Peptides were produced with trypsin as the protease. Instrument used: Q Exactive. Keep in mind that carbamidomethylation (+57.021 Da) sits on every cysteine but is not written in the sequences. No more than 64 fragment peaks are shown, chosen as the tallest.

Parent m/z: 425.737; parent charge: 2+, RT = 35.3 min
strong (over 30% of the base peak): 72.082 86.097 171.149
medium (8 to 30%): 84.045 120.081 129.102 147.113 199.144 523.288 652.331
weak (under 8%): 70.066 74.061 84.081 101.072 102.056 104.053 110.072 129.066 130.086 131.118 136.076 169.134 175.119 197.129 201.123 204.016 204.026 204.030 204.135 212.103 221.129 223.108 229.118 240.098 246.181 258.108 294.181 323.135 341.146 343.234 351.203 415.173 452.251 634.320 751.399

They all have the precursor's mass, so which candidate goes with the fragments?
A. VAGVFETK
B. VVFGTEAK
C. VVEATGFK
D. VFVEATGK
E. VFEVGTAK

C fits best. The matched b and y ions number 2 for A, 4 for B, 8 for C, 3 for D and 2 for E.

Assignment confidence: firm, 99%
Peak identities: 72.082 is imm(V), 74.061 is imm(T), 84.045 is imm(E-H2O), 84.081 is imm(K-NH3), 102.056 is imm(E), 120.081 is imm(F), 129.102 is y1-H2O, 130.086 is y1-NH3, 147.113 is y1, 171.149 is a2, 199.144 is b2, 201.123 is internal-VE-CO, 229.118 is internal-VE, 294.181 is y2, 351.203 is y3, 452.251 is y4, 523.288 is y5, 634.320 is y6-H2O, 652.331 is y6, 751.399 is y7